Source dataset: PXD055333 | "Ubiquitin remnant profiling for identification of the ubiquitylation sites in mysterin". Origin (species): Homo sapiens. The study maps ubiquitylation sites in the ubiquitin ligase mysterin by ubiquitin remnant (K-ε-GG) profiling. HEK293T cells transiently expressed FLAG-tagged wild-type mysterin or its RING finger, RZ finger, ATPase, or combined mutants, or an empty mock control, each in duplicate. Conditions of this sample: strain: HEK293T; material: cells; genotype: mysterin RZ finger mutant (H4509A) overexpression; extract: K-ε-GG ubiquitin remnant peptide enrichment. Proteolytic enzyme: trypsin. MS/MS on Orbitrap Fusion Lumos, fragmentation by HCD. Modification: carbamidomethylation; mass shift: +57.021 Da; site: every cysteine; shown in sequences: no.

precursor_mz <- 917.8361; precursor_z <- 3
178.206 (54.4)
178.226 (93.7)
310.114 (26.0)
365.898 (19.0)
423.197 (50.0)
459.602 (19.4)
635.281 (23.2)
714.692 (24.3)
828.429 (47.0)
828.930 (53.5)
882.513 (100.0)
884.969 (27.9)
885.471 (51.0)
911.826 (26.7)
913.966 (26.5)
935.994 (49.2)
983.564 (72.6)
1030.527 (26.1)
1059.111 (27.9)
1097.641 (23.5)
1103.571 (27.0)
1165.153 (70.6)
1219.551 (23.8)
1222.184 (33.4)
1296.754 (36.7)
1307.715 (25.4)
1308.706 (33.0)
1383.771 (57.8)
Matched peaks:
y(8)	882.513
y(9) +T	983.564
y(12) +SLI	1296.754
y(18)^2	1059.111
y(20)^2 +PD	1165.153
y(23)^2 +GDL	1307.715
b(3) +HGD	310.114
b(4) +L	423.197
b(6) +PD	635.281
b(14)^2	828.429
b(15)^2 +I	884.969
parent-H2O^3	911.826
b(14)^2 iso1	828.930
b(15)^2 iso1	885.471
Suggested sequence: HGDLPDIQIK[+114.0429]HSSLITPLQAVAQR
Match probability: 0.90
Next best: none close
Mods: a diglycine remnant of ubiquitin on K10
Mass error: +1.3 ppm
Matched intensity: 56%
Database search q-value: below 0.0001
Protein match: DNA-dependent protein kinase catalytic subunit (PRKDC, P78527)
Location: 2777-2800
Order not fixed by the main ion series: G2-D3, P5-D6, I7-S12, S13-L14, P17-R24